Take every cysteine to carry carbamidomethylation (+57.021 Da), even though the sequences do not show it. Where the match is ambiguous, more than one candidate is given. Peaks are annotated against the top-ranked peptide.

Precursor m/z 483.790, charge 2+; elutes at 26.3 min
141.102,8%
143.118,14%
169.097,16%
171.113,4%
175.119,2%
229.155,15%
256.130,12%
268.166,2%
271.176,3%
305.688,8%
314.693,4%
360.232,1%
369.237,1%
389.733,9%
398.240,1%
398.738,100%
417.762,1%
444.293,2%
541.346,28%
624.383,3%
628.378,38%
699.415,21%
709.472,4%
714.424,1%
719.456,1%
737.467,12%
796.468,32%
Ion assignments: 175.119 (y1 +R); 444.293 (y4 +GLV); 541.346 (y5 +P); 271.176 (y5^2); 628.378 (y6 +S); 314.693 (y6^2); 699.415 (y7 +A); 796.468 (y8 +P); 398.738 (y8^2); 171.113 (b2 +GL); 268.166 (b3 +P); 305.688 (y6-H2O^2); 389.733 (y8-H2O^2); 143.118 (a2); 141.102 (internal-PA-CO); 169.097 (internal-PA); 256.130 (internal-PAS)
Proposed sequence: GLPASPGLVR (99%)
Modifications: none | Formula: C43H75N13O12 | Cleavages seen: 6 of 9 | From protein: DoxX (FEAC_11820, A0A0D8FVA8) | Protein positions: 28-37 | Protein's organism: Ferrimicrobium acidiphilum | Measured neutral mass: 965.565 Da | Termini: one end was not made by the enzyme | Order not fixed by the main ion series: G1-L2, G7-V9

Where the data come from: Taxonomy: Ferrimicrobium acidiphilum DSM 19497. Digestion was done with trypsin. The measurements used Orbitrap Fusion as the mass spectrometer and HCD for fragmentation.